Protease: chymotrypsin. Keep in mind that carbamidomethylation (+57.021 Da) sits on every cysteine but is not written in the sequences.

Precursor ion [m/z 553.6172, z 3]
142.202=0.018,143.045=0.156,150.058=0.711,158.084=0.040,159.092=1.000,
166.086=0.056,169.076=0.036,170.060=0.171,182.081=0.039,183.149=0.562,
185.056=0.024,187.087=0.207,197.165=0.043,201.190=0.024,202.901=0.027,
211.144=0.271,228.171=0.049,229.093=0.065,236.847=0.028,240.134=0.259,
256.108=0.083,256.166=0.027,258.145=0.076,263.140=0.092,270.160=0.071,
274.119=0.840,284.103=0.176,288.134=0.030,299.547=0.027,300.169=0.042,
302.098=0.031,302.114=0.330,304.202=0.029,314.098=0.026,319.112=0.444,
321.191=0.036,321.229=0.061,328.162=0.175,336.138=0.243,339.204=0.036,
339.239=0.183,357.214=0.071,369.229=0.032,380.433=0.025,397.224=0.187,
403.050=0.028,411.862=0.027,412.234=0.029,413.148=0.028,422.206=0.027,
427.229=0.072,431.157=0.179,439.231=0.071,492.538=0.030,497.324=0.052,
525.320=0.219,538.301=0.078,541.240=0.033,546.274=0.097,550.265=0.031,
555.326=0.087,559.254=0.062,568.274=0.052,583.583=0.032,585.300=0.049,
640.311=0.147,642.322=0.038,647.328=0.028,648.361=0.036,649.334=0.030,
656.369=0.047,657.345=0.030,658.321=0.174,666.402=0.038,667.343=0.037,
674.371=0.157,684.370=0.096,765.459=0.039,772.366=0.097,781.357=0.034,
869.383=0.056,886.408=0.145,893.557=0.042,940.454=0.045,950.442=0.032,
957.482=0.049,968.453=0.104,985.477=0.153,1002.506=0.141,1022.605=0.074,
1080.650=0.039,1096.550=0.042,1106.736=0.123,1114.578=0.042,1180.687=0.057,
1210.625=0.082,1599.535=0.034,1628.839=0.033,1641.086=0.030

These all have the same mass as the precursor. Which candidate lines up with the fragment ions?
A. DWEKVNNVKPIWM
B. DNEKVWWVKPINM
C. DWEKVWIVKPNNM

A, sequence DWEKVNNVKPIWM. Compare the matched b and y ions: 12 for A, 2 for B and 6 for C.

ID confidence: confident, 99%
Marked peaks: 150.058 (y1); 336.138 (y2); 546.274 (y4); 674.371 (y5); 302.114 (b2); 431.157 (b3); 559.254 (b4); 658.321 (b5); 772.366 (b6); 886.408 (b7); 985.477 (b8); 1210.625 (b10); 657.345 (y5-17); 284.103 (b2-18); 413.148 (b3-18); 541.240 (b4-18); 640.311 (b5-18); 869.383 (b7-17); 968.453 (b8-17); 1096.550 (b9-17); 274.119 (a2); 957.482 (a8); 183.149 (int(PI-28)); 211.144 (int(PI)); 228.171 (int(KV)); 229.093 (int(NN)); 240.134 (int(EK-18)); 258.145 (int(EK)); 300.169 (int(IW)); 328.162 (int(VNN)); 339.204 (int(EKV-18)); 339.239 (int(KPI)); 357.214 (int(EKV)); 397.224 (int(PIW)); 427.229 (int(VNNV)); 525.320 (int(KPIW)); 159.092 (imm. W)